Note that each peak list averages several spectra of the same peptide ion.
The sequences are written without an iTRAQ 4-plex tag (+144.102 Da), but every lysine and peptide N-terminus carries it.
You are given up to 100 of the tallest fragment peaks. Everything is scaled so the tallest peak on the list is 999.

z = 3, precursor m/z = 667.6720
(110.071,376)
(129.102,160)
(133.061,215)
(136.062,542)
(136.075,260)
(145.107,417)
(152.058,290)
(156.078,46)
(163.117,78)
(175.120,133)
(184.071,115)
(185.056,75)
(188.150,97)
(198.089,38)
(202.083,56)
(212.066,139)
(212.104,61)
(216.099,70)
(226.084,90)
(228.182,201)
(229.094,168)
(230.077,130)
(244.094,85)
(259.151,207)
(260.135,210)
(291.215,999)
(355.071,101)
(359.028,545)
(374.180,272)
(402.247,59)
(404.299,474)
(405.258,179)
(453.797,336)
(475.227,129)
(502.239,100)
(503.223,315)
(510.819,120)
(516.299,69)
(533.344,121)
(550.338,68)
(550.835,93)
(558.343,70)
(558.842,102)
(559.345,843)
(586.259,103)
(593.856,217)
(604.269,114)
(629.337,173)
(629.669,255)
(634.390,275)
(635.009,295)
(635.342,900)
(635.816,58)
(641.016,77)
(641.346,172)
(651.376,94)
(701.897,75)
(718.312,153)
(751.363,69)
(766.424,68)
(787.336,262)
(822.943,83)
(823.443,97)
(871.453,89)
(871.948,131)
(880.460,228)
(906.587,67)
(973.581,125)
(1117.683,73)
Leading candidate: NNETNS[Phospho]PNKTELK, probability 0.95
Modifications: phosphorylation on S6
Molecular formula: C72[13C]9H138N22[15N]3O31P
Theoretical neutral mass: 1999.9941 Da
Peaks accounted for:
145.107 intact tag
198.089 int(TN-H2O)
212.104 int(PN)
216.099 int(TN)
226.084 int(NE-H2O)
244.094 int(NE)
259.151 b1
291.215 y1
404.299 y2
453.797 y5^2+
502.239 b3
510.819 y6^2+
533.344 y3
550.338 y7-H2O^2+
550.835 y7-NH3^2+
559.345 y7^2+
586.259 b4-NH3
593.856 y8-H3PO4^2+
634.390 y4
635.009 parent-H3PO4^3+
822.943 y12-H3PO4^2+
823.443 y12-H3PO4^2+ M+1
906.587 y5
1117.683 y7

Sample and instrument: Sample origin: Plasmodium falciparum. Fragmentation used: HCD.